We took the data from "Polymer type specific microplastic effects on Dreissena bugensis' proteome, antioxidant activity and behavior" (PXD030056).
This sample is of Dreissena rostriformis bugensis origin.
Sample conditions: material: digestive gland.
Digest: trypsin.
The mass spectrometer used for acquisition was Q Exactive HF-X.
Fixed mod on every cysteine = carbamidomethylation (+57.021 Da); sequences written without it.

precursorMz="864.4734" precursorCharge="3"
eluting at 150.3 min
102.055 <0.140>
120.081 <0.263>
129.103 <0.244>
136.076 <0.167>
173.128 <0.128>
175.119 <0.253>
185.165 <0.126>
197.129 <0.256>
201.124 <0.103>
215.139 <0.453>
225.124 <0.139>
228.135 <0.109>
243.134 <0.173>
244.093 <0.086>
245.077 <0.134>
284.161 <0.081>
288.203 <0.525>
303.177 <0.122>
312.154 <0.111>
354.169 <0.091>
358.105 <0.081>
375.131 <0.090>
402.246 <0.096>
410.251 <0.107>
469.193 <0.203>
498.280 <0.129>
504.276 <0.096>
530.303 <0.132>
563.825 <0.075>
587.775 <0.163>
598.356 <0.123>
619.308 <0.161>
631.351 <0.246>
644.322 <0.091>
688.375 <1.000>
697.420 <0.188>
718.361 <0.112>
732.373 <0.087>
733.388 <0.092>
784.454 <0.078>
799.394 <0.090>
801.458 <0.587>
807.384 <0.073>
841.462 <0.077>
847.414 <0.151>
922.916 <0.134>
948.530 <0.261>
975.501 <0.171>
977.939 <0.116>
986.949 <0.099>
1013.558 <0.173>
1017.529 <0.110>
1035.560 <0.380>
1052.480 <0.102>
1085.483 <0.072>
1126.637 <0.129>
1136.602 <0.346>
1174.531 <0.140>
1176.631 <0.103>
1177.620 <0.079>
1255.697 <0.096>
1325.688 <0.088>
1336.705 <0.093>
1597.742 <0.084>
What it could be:
- KVQELVGSTALESLTSFIGTQVQR - 99%
Calculated mass: 2590.3966 Da; Share of listed intensity explained: 61%; Bonds covered: 16 of 23; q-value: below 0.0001; Source protein: Uncharacterized protein (DPMN_111678, A0A9D4KEX0); Neutral mass: 2590.398 Da; Order not fixed by the main ion series: K1-L5, G7-S8, T9-A10, S13-L14
Ions assigned:
* 102.055 = Imm-E
* 120.081 = Imm-F
* 173.128 = internal SL-CO
* 175.119 = y1
* 197.129 = internal LT-H2O
* 201.124 = internal SL
* 215.139 = internal LT
* 225.124 = internal EL-H2O
* 228.135 = internal VQ
* 243.134 = internal EL
* 303.177 = y2
* 402.246 = y3
* 498.280 = b10-H2O^2
* 530.303 = y4
* 563.825 = b11^2
* 598.356 = b5
* 631.351 = y5
* 688.375 = y6
* 697.420 = b6
* 733.388 = y13^2
* 801.458 = y7
* 841.462 = b8
* 948.530 = y8
* 1013.558 = b10
* 1017.529 = y9-H2O
* 1035.560 = y9
* 1126.637 = b11
* 1136.602 = y10
* 1255.697 = b12
* 1325.688 = b13-NH3
* 1336.705 = y12